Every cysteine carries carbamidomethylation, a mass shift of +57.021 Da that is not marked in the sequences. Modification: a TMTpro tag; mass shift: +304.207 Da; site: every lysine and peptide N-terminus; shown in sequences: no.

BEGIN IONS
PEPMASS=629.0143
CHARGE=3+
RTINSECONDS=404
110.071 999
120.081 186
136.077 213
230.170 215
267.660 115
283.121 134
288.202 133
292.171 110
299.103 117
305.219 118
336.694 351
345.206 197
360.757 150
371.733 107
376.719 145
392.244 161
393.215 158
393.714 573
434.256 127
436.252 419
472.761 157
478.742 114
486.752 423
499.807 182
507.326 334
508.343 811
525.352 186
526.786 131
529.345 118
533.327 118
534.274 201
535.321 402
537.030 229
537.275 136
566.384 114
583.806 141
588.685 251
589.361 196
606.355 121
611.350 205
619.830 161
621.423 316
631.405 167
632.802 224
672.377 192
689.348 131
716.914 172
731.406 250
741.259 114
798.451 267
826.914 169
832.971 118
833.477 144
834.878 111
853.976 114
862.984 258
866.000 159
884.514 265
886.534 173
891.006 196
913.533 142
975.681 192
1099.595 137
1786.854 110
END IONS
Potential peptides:
1) MVHNWEYLGK (firm, 99%)
Formula: C75[13C]14H135N17[15N]4O21S; Precursor error: -0.1 ppm; Cleavages seen: 7 of 9; Protein match: V-type proton ATPase subunit H (ATP6V1H, Q9UI12); Neutral mass: 1884.021 Da; Order taken from the database: E6-Y7, G9-K10
What each peak is: 110.071 imm H | 508.343 y2 | 393.714 b4^2 | 486.752 b5^2 | 436.252 b1 | 535.321 b2 | 336.694 b3^2 | 507.326 a2 | 621.423 y3 | 632.802 b7^2 | 136.077 imm Y | 672.377 b3 | 913.533 y5 | 1099.595 y6 | 689.348 b8^2

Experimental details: Sample organism: Homo sapiens. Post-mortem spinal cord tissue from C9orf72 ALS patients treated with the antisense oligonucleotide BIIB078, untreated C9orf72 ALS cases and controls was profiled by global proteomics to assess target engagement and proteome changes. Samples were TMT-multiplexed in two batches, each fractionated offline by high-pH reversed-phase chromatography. Sample conditions: run type: fraction series; material: spinal cord tissue; extract: high-pH reversed-phase peptide fraction; fraction: 23. The protease used was trypsin. Fragment spectra were generated by HCD and measured on Orbitrap Astral.